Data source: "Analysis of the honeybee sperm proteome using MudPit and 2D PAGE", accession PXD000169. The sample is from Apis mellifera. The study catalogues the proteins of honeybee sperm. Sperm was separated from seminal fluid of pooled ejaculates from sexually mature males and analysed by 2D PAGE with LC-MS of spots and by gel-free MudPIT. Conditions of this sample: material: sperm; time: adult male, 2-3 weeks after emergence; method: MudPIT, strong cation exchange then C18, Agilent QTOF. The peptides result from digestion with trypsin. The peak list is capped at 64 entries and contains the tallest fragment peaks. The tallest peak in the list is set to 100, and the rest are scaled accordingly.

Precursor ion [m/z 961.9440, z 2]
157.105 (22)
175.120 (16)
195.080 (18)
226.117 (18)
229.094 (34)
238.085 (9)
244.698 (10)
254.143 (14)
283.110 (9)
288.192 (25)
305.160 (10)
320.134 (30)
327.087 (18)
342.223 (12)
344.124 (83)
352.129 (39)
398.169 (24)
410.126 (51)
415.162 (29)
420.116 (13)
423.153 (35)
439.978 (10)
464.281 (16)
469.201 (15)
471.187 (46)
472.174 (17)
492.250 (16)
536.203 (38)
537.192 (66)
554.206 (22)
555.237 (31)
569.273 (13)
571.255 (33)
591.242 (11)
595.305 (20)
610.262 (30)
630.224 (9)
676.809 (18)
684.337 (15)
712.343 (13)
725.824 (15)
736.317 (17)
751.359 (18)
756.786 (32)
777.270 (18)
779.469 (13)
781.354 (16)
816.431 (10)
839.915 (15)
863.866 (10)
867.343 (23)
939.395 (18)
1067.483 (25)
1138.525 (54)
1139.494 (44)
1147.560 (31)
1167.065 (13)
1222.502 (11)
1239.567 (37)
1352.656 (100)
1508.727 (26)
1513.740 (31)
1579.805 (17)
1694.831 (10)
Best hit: NNDAGVITAQGTSMAMWR
Confidence in the match: 99%
Formula: C79H127N25O27S2
Precursor mass error: -2.1 ppm
Explained intensity: 36%
Backbone bonds with an ion: 11 of 17
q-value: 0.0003
Protein match: Uncharacterized protein LOC102654965 (102654965, A0A7M7IKL3)
Protein positions: 169-186
Organism: Apis mellifera
Measured neutral mass: 1921.873 Da
Ion assignments:
175.120  y1
492.250  y3
781.354  y6
1067.483  y9
1138.525  y10
1239.567  y11
1352.656  y12
1508.727  y14
1579.805  y15
1694.831  y16
229.094  b2
344.124  b3
415.162  b4
472.174  b5
571.255  b6
684.337  b7
320.134  int. TSM